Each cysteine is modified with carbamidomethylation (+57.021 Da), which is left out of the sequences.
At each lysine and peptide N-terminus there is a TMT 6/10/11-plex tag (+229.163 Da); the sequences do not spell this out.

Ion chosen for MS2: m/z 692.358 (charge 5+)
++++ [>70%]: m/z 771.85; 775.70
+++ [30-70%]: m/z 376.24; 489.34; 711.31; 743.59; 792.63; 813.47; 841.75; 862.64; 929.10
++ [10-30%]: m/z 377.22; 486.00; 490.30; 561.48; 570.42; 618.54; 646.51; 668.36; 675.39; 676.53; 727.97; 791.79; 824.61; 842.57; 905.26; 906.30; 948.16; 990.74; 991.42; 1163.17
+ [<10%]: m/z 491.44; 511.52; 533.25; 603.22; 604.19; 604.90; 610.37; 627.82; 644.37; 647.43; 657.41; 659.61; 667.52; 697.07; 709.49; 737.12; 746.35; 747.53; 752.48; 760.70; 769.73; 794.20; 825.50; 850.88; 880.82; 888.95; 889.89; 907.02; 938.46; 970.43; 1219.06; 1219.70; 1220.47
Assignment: ANRDPDAGIDEAQVEQDAQALFQAGELK
Chance of being right: 99%
Other candidates: nothing close
Formula: C142[13C]8H239N39[15N]2O52 | Bonds covered: 13 of 27 | Measured neutral mass: 3456.754 Da | Termini: one end was not made by the enzyme
Ions assigned: y1 (376.24) | y1 13C (377.22) | y2 (489.34) | y2 13C (490.30) | b9++ (570.42) | y3 (618.54) | b10++ (627.82) | y4-H2O (657.41) | y10++ (667.52) | b4-H2O (668.36) | y4 (675.39) | y4 13C (676.53) | b12++ (727.97) | y5 (746.35) | y5 13C (747.53) | b13++ (791.79) | y13++ (824.61) | b14++ (841.75) | y14++ (888.95) | y15++ (938.46) | b21++ (1219.06)

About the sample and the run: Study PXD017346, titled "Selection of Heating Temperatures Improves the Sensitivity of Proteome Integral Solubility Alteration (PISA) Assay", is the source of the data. Species of origin: Homo sapiens. Lysates reduced (TCEP), alkylated (iodoacetamide), SP3 on-bead Lys-C/trypsin digestion, TMT labelling, pooling, high-pH reversed-phase fractionation into 24 fractions; LC-MS/MS with FAIMS on Orbitrap Fusion. Conditions of this sample: material: cell line lysate. The proteins had been digested by trypsin. Run on Orbitrap Fusion, fragmented with CID. Fragment m/z values are accurate only to about 0.5.